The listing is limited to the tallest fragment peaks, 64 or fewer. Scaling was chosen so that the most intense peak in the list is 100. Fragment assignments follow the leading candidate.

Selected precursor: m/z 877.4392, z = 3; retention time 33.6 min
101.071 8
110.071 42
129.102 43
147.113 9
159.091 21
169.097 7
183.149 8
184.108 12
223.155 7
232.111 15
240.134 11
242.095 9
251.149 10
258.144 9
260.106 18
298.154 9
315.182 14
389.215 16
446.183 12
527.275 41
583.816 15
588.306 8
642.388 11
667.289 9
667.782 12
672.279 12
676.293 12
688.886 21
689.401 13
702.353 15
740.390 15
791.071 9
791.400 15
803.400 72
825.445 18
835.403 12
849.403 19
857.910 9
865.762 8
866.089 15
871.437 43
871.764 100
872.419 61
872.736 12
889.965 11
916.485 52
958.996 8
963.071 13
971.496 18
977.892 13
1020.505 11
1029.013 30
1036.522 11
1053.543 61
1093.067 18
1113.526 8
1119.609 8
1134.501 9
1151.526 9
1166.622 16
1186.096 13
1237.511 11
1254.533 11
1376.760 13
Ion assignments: 101.071 is a1, 110.071 is immonium H, 129.102 is y1-H2O, 147.113 is y1, 159.091 is immonium W, 223.155 is int(IH-CO), 232.111 is a2, 242.095 is b2-H2O, 251.149 is int(IH), 258.144 is y2-NH3, 260.106 is b2, 315.182 is int(WK), 389.215 is y3, 446.183 is b3, 527.275 is y9^2, 583.816 is y10^2, 588.306 is y5, 667.289 is b11-H2O^2, 667.782 is b11-NH3^2, 672.279 is b5-NH3, 676.293 is b11^2, 688.886 is y12^2, 702.353 is y6, 740.390 is y13^2, 791.071 is y20^3, 791.400 is y20^3 isotope, 803.400 is y7, 825.445 is y15^2, 849.403 is b14-NH3^2, 857.910 is b14^2, 871.437 is precursor-H2O^3, 871.764 is precursor-NH3^3, 889.965 is y16^2, 916.485 is y8, 971.496 is y17^2, 1020.505 is y18-NH3^2, 1029.013 is y18^2, 1036.522 is y9-NH3, 1053.543 is y9, 1093.067 is y19^2, 1134.501 is b9-NH3, 1151.526 is b9, 1166.622 is y10, 1186.096 is y20^2, 1237.511 is b10-NH3, 1254.533 is b10, 1376.760 is y12
Call: QMWKDYEGICPIIHITNAQNQK, good
Calculated monoisotopic mass: 2629.2781 Da
Mass error: +6.7 ppm
Protein's organism: Akkermansia muciniphila
Precursor neutral mass: 2629.296 Da

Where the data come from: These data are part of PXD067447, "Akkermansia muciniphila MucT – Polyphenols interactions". The sample derives from Akkermansia muciniphila ATCC BAA-835. Digestion enzyme: trypsin. The instrument in this experiment was Orbitrap Exploris 480; ions were fragmented by HCD.